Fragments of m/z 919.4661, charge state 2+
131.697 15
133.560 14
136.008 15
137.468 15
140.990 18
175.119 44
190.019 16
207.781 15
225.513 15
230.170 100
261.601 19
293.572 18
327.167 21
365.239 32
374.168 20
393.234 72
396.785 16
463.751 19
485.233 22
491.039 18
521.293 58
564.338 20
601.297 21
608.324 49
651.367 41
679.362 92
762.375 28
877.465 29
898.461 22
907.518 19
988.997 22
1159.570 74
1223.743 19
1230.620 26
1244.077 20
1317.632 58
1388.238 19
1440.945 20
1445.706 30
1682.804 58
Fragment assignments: 175.119 y(1)+, 762.375 y(7)+, 1159.570 y(11)+, 1317.632 y(13)+, 1445.706 y(14)+, 393.234 b(1)+, 521.293 b(2)+, 608.324 b(3)+, 679.362 b(4)+, 877.465 b(6)+, 374.168 y(3)-NH3+, 601.297 y(5)-NH3+, 365.239 a(1)+, 651.367 a(4)+, 327.167 internal PTQ, 485.233 internal PTQAS, 230.170 tag ion
Candidates, best first:
#1 [TMT6plex]-YQSAPTQASGNISER (confidence 99%)
PTMs: a TMT 6/10/11-plex tag on the N-terminus | Molecular formula: C74[13C]4H125N22[15N]O28 | Calculated mass: 1836.9169 Da | Error: +0.4 ppm | Share of listed intensity explained: 63% | Cleavages seen: 7 of 14 | Taxon: Canis lupus | Measured neutral mass: 1836.918 Da | Residues whose order the peaks leave open: P5-T6, Q7-A8, S9-E14

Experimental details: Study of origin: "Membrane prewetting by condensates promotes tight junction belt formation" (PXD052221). The specimen is from Canis lupus familiaris. The sample: strain: MDCK-II. The digest was prepared with trypsin. The peptides were measured on Orbitrap Fusion Lumos.